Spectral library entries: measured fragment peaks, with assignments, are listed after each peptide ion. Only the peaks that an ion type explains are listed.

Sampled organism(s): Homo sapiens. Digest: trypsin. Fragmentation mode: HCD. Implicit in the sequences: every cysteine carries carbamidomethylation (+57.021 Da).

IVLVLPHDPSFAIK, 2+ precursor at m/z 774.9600
1011.520   1000 "y9+"
326.243   939 "b3+"
213.159   921 "b2+"
662.387   725 "y6+"
120.081   683 "immonium F"
185.165   553 "a2+"
129.102   497 "y1-H2O+"
147.113   446 "y1+"
425.311   371 "b4+"
1124.600   279 "y10+"
506.263   252 "y9++"
130.086   249 "y1-NH3+"
157.133   189 "internal AI-CO"
312.227   172 "internal VLV"
260.197   170 "y2+"
914.471   165 "y8+"
397.317   157 "a4+"
235.119   150 "internal PH"
777.404   88 "y7+"
403.197   88 "internal PSFA"
457.738   87 "y8++"
185.128   68 "internal AI"
1336.761   58 "y12+"
350.144   58 "internal PHD"
562.809   56 "y10++"
516.282   56 "internal PSFAI"
Match confidence: 99%

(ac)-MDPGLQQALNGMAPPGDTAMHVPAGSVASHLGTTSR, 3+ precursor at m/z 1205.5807
1340.699   1000 "y14+"
396.227   674 "internal PGLQ"
270.110   576 "internal DPG"
443.161   493 "b4+"
524.286   441 "internal PGLQQ"
883.403   307 "b8+"
595.325   261 "internal PGLQQA"
1123.570   258 "y23++"
367.163   228 "internal PPGD"
521.272   218 "y5+"
110.072   191 "immonium H"
268.167   190 "internal PGL"
929.494   158 "y9+"
556.241   146 "b5+"
425.145   139 "b4-H2O+"
578.302   129 "y12-NH3++"
858.451   119 "y8+"
1439.759   112 "y15+"
383.195   108 "internal DPGL"
771.417   101 "y7+"
386.139   98 "b3+"
634.354   95 "y6+"
1167.550   92 "b11+"
670.850   90 "y14++"
226.120   79 "internal PAG"
328.164   73 "internal QQA"
1159.084   71 "y24++"
174.059   46 "b1+"
812.372   44 "b7+"
1114.549   43 "y23-H2O++"
1028.542   43 "y10+"
468.214   42 "internal PPGDT"
1322.695   41 "y14-H2O+"
1172.607   40 "y12+"
289.087   35 "b2+"
1576.843   33 "y16+"
684.310   32 "b6+"
441.195   28 "internal TAMH"
Match confidence: 99%

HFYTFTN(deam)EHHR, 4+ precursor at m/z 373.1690
120.081   1000 "immonium F"
175.119   595 "y1+"
430.186   467 "b3-H2O+"
285.134   464 "b2+"
312.178   383 "y2+"
136.076   292 "immonium Y"
257.139   240 "a2+"
347.156   213 "y5++"
693.302   208 "y5+"
578.279   195 "y4+"
531.233   181 "b4-H2O+"
448.197   170 "b3+"
397.679   162 "y6++"
225.122   124 "y3++"
280.638   123 "y4-H2O++"
289.643   121 "y4++"
561.254   111 "y4-NH3+"
267.108   89 "internal EH"
388.674   89 "y6-H2O++"
249.097   65 "internal EH-H2O"
158.093   61 "y1-NH3+"
549.243   60 "b4+"
217.082   52 "internal TN(deam)"
295.150   46 "y2-NH3+"
199.071   38 "internal TN(deam)-H2O"
676.284   35 "y5-NH3+"
Match confidence: 99%